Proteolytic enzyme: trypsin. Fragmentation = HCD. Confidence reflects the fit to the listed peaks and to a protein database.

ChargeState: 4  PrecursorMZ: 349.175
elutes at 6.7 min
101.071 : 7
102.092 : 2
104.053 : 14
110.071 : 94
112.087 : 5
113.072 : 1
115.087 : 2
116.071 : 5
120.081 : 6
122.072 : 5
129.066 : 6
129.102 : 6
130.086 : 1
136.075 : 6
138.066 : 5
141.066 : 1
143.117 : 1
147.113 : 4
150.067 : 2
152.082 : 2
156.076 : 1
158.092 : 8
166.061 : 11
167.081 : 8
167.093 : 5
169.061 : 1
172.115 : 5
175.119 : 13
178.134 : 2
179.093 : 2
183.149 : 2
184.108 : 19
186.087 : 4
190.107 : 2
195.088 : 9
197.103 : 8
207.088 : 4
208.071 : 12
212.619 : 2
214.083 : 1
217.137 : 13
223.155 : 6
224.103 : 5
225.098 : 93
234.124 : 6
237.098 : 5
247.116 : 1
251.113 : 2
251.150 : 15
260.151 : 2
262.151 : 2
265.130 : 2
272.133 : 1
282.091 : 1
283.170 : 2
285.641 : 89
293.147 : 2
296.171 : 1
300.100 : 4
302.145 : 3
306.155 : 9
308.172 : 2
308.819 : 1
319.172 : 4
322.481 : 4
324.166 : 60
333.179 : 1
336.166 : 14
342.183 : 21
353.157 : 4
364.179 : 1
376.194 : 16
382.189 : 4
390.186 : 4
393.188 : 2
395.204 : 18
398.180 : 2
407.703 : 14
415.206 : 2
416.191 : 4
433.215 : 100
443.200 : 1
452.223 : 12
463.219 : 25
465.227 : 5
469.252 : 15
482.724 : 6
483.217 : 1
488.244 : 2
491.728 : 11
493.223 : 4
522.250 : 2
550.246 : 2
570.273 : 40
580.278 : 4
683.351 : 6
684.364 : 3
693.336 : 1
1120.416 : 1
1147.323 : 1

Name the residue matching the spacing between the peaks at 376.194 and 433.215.
The peaks are 57.021 apart, matching glycine (G) with residue mass 57.021.

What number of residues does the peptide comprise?
The peptide has 14 residues.

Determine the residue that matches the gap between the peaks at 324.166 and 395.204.
It works out to 71.038, which fits alanine (A) (residue mass 71.037).

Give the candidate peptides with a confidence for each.
SHVAGQMLHGGGSR
Assignment confidence: 0.99
Also possible: none

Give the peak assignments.
175.119 = y(1), 262.151 = y(2), 319.172 = y(3), 376.194 = y(4), 433.215 = y(5), 570.273 = y(6), 285.641 = y(6)²⁺, 683.351 = y(7), 342.183 = y(7)²⁺, 407.703 = y(8)²⁺, 225.098 = b(2), 324.166 = b(3), 395.204 = b(4), 452.223 = b(5), 580.278 = b(6), 158.092 = y(1)-NH3, 302.145 = y(3)-NH3, 415.206 = y(5)-H2O, 416.191 = y(5)-NH3, 333.179 = y(7)-H2O²⁺, 463.219 = y(9)-NH3²⁺, 491.728 = y(10)-NH3²⁺, 207.088 = b(2)-H2O, 306.155 = b(3)-H2O, 197.103 = a(2), 296.171 = a(3), 465.227 = precursor³⁺, 129.066 = internal AG, 167.093 = internal HG-CO, 186.087 = internal GQ, 195.088 = internal HG, 223.155 = internal LH-CO, 251.150 = internal LH, 308.172 = internal HVA, 382.189 = internal MLH, 101.071 = immonium Q, 104.053 = immonium M, 110.071 = immonium H, 112.087 = immonium R-NH3